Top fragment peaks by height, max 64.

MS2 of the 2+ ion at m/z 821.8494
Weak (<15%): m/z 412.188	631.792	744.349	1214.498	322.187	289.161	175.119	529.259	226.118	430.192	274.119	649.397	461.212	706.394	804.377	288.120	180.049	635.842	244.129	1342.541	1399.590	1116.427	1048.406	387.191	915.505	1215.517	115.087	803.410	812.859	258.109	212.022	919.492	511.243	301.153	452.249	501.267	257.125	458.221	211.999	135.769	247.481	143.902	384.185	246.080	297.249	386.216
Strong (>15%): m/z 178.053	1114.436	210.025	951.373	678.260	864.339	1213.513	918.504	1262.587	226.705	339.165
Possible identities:
1) AATGEVYSWGC(+57.02)GDGGR, near certain
Elemental formula: C68H99N21O25S | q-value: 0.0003 | Protein: E3 ubiquitin-protein ligase HERC2 (HERC2, O95714) | Protein positions: 511-526 | Protein's organism: Homo sapiens | Cleavage: one end was not made by the enzyme | Residues the ladder does not order: A1-T3, G10-C11, G12-D13
Fragment assignments:
a2 115.087
y1 175.119
b3-H2O 226.118
b3 244.129
int(SW) 274.119
int(TGE) 288.120
y3 289.161
b4 301.153
b5-H2O 412.188
b5 430.192
y5 461.212
a6 501.267
b6-H2O 511.243
b6 529.259
y7 678.260
y8 864.339
y9 951.373
y10 1114.436
y11 1213.513
y12 1342.541

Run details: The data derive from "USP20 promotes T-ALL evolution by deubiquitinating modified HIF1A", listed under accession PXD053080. The sample material stems from Homo sapiens. Experimental condition: material: cell lysate immunoprecipitate; genotype: USP20-Flag overexpression; treatment: anti-Flag (USP20-Flag) pull-down. Enzyme used for proteolysis: trypsin. Spectra from Orbitrap Exploris 480. The software merged each recognised isotope cluster into one peak at charge 1.